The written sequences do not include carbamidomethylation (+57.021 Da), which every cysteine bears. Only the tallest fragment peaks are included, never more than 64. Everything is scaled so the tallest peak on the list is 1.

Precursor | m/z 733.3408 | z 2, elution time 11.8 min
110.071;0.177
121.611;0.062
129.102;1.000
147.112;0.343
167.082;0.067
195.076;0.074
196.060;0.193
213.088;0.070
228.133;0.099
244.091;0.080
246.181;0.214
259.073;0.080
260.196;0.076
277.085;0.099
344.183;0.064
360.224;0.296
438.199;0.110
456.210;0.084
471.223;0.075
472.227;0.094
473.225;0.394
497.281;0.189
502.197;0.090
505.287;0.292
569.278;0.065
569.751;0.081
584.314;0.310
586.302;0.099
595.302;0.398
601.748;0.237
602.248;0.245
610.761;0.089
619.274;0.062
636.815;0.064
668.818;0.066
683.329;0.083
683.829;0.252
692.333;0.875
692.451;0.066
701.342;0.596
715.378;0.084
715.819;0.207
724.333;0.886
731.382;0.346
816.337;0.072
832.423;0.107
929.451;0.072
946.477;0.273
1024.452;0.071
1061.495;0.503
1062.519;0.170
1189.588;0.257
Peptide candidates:
1. EM[+15.9949]KDNTFSHNVK, 0.99
Formula: C61H96N18O22S | Matched intensity: 66% | Cleavages seen: 11 of 11 | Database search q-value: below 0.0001 | Organism: Nasonia vitripennis | Precursor neutral mass: 1464.667 Da | Residues the ladder does not order: none
Peak identities: y1-H2O 129.102 | parent-H2O^2+ 724.333 | parent-CH4SO^2+ 701.342 | y9 1061.495 | y10^2+ 595.302 | y6 731.382 | y1 147.112 | y5 584.314 | y3 360.224 | y8 946.477 | y10 1189.588 | b10-NH3^2+ 602.248 | b10-H2O^2+ 601.748 | y2 246.181 | y4 497.281 | H immonium 110.071 | y7 832.423 | b2 277.085 | y10-H2O^2+ 586.302 | b4-H2O 502.197 | b10^2+ 610.761 | b4-CH4SO 456.210 | b2-H2O 259.073 | y8-NH3 929.451 | b2-CH4SO 213.088 | y11^2+ 668.818 | y11-CH4SO^2+ 636.815

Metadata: The sample originates from Nasonia vitripennis. The sample was digested using trypsin. Mass spectrometer: Q Exactive HF.